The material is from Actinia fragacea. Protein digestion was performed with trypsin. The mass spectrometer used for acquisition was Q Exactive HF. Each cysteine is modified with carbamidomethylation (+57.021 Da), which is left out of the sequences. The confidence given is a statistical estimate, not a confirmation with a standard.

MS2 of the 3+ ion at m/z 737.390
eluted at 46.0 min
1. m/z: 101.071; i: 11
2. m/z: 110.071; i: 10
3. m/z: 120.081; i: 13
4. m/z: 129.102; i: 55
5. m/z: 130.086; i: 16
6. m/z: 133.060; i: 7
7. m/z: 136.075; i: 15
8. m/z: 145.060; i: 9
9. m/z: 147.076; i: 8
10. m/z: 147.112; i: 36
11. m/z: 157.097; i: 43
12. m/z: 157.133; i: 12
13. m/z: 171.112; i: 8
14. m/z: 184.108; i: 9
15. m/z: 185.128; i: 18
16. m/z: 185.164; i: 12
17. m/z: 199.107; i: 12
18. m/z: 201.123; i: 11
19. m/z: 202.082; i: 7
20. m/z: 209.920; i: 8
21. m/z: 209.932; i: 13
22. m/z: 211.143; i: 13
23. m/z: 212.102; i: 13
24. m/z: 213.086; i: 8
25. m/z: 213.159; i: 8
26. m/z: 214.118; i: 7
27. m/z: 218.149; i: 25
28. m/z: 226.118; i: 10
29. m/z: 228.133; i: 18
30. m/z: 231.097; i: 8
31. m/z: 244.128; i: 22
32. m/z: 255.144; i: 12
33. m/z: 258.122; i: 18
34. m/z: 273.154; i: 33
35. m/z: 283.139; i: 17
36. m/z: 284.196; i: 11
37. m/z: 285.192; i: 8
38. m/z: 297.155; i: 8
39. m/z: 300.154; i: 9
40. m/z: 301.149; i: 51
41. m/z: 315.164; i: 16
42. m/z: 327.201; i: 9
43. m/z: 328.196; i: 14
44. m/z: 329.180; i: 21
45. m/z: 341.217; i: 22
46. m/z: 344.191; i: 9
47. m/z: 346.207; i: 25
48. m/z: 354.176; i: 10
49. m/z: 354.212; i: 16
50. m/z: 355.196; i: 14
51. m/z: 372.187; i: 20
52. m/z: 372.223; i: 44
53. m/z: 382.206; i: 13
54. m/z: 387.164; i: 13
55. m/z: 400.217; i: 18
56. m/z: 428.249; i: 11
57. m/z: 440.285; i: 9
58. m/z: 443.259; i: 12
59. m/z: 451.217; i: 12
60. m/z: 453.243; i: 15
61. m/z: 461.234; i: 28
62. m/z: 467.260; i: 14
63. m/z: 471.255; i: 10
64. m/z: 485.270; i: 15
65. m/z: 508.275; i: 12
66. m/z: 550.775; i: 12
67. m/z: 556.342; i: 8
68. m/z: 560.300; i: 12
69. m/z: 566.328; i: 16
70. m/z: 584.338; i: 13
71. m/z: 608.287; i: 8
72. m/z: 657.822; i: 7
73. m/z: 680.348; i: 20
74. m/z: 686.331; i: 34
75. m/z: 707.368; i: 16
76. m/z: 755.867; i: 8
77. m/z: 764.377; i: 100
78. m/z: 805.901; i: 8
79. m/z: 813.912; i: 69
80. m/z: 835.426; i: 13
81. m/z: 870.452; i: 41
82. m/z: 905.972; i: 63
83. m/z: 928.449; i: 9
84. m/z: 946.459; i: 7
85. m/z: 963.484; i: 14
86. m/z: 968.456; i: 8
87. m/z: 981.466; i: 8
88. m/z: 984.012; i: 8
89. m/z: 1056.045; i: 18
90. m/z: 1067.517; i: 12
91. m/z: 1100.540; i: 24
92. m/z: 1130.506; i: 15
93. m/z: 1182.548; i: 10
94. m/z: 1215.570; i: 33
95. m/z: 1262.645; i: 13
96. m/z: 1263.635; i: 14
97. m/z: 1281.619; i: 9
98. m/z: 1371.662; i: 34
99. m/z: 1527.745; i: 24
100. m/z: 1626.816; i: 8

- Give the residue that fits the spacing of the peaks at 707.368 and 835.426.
  Measured gap 128.058 versus residue mass 128.059: a match to glutamine (Q).

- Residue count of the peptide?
  Residue count: 22.

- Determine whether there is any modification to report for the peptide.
  No, none.

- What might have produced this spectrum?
    VGSGVALVGVGVDHQQFVDQAK: secure, 99%

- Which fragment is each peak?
  y14(2+) 764.377
y15(2+) 813.912
y17(2+) 905.972
a2 129.102
b4 301.149
a5 372.223
b2 157.097
y16(2+) 870.452
y1 147.112
y12 1371.662
y12(2+) 686.331
a4 273.154
y10 1215.570
y4 461.234
y3 346.207
y2 218.149
y9 1100.540
y14 1527.745
b3 244.128
int GVAL 341.217
y3-NH3 329.180
int GVA 228.133
int AL 185.128
y21(2+) 1056.045
b5 400.217
b4-H2O 283.139
b7-H2O 566.328
y1-NH3 130.086
int SGVA 315.164
y6 707.368
b6-H2O 453.243
y3-H2O 328.196
y8 963.484
b7 584.338
imm. F 120.081
y7 835.426
b5-H2O 382.206
int LV-CO 185.164
y5 560.300
y9(2+) 550.775
int AL-CO 157.133
a6 443.259
int VAL 284.196
imm. Q 101.071
y2-NH3 201.123
b6 471.255
imm. H 110.071
b3-H2O 226.118
int GS 145.060
a7 556.342
y14-NH3(2+) 755.867
y10(2+) 608.287
y19(2+) 984.012
int LV 213.159
y15 1626.816
int VA 171.112
y8-NH3 946.459
y11(2+) 657.822
int GSG 202.082
int GVG 214.118